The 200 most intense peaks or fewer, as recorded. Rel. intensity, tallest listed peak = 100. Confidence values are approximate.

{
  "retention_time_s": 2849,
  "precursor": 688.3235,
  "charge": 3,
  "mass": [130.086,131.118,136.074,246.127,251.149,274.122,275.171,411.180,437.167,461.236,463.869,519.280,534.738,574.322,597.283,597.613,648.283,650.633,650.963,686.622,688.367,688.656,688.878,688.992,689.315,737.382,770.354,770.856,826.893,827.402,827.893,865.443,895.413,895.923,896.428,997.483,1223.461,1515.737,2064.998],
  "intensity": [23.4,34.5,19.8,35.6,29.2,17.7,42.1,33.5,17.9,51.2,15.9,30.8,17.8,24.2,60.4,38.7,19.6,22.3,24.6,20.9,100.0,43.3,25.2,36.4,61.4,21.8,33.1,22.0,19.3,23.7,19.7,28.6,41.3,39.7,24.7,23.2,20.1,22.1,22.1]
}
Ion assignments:
* 275.171 = y3 +GAK
* 461.236 = y5 +GE
* 574.322 = y6 +I
* 737.382 = y7 +Y
* 865.443 = y8 +Q
* 770.354 = y13^2+
* 826.893 = y14^2+ +L
* 895.413 = y15^2+ +H
* 597.283 = y15^3+
* 274.122 = b2 +LC[Carbamidomethyl]
* 411.180 = b3 +H
* 130.086 = y1-17
* 246.127 = a2
* 251.149 = internal HL
* 136.074 = imm Y
* 597.613 = y15^3+ 13C
* 770.856 = y13^2+ 13C
* 827.402 = y14^2+ 13C
* 895.923 = y15^2+ 13C
* 896.428 = y15^2+ 13C2
Best match: LC[Carbamidomethyl]HLYQDHMQYIGEGAK, probability 0.99
Modified residues: carbamidomethylation on C2 | Calculated mass: 2061.9401 Da | Backbone bonds with an ion: 8 of 16 | Protein match: Protein Wnt-5a (Wnt5a, P22725) | Position in protein: 82-98 | Organism: Mus musculus | Observed mass: 2061.949 Da | Order not shown by the fragments: L1-C2, Y5-M9, G13-E14, G15-K17

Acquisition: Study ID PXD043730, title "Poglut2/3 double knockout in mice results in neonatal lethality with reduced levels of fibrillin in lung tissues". Sample: Mus musculus. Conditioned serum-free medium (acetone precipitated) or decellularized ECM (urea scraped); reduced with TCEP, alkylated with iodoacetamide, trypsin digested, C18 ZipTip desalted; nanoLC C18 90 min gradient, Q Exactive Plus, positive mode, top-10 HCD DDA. Proteins were proteolysed with trypsin. For these spectra the fragmentation method was HCD.